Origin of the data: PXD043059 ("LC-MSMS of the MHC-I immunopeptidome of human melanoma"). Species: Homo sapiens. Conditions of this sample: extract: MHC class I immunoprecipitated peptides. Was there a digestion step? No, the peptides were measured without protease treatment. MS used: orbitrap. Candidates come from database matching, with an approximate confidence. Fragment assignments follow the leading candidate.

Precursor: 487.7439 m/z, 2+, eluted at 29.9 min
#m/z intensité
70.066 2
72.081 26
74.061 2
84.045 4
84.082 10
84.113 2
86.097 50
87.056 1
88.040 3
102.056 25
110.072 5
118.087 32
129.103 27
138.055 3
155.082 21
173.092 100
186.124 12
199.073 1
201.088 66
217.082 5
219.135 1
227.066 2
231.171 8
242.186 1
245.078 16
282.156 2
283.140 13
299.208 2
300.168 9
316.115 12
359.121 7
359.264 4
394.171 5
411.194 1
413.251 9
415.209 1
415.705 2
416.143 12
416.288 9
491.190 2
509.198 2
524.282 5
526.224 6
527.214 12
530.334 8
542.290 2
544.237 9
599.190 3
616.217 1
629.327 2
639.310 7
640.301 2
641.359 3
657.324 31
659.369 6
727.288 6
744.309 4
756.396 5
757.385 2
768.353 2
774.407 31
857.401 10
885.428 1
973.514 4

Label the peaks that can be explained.
V immonium 72.081, E-H2O immonium 84.045, K-NH3 immonium 84.082, L/I immonium 86.097, N immonium 87.056, D immonium 88.040, E immonium 102.056, y1 118.087, a2 173.092, internal-GK 186.124, b2 201.088, internal-ED-CO 217.082, internal-ED-H2O 227.066, y2 231.171, internal-KI 242.186, internal-ED 245.078, internal-GKI 299.208, internal-NGK 300.168, b3 316.115, internal-DEN 359.121, y3 359.264, internal-NGKI 413.251, internal-DENG 416.143, y4 416.288, y5 530.334, b6-NH3 599.190, b6 616.217, y6-H2O 641.359, y6 659.369, b7-NH3 727.288, b7 744.309, y7-H2O 756.396, y7-NH3 757.385, y7 774.407, b8 857.401, y8-H2O 885.428

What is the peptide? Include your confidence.
AEDENGKIV
ID confidence: 0.99

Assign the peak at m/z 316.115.
The m/z 316.115 peak is b3, meaning the first 3 residues (AED), charge 1+.

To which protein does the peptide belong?
N-alpha-acetyltransferase 10 (NAA10, P41227), residues 45 to 53.

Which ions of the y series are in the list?
y1, y2, y3, y4, y5, y6 and y7.